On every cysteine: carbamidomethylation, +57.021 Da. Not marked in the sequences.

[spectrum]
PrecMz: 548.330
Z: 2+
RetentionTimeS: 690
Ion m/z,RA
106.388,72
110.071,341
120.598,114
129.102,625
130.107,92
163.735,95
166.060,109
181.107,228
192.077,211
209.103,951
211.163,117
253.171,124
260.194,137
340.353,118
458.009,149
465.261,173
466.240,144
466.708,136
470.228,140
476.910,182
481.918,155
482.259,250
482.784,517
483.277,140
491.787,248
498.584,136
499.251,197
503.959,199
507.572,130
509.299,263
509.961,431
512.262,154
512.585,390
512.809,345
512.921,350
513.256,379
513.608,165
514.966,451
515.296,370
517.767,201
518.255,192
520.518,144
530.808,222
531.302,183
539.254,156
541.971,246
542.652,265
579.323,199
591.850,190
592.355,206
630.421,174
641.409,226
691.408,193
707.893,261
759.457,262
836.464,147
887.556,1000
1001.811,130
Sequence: AHKEIKEKL
Confidence: 0.99
Molecular formula: C49H86N14O14
Monoisotopic mass: 1094.6448 Da
Explained intensity: 31%
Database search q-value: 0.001
From protein: A-kinase anchor protein 4 (AKAP4, Q5JQC9)
Residues: 232-240
Species: Homo sapiens
Precursor neutral mass: 1094.645 Da
Specificity: one end was not made by the enzyme
Order not fixed by the main ion series: K6-E7
Fragment ions:
m/z 887.556: y7
m/z 209.103: b2
m/z 482.784: b8^2
m/z 512.809: y8^2
m/z 110.071: imm H
m/z 759.457: y6
m/z 181.107: a2
m/z 579.323: b5
m/z 630.421: y5
m/z 836.464: b7
m/z 466.240: b4
m/z 260.194: y2

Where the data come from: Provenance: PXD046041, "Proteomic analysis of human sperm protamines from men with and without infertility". The sample material stems from Homo sapiens. Recorded for this sample: material: sperm; extract: acid-extracted protamines, gel bands of protamine 1 and 2. Digestion: chymotrypsin. Run on Orbitrap Fusion Lumos.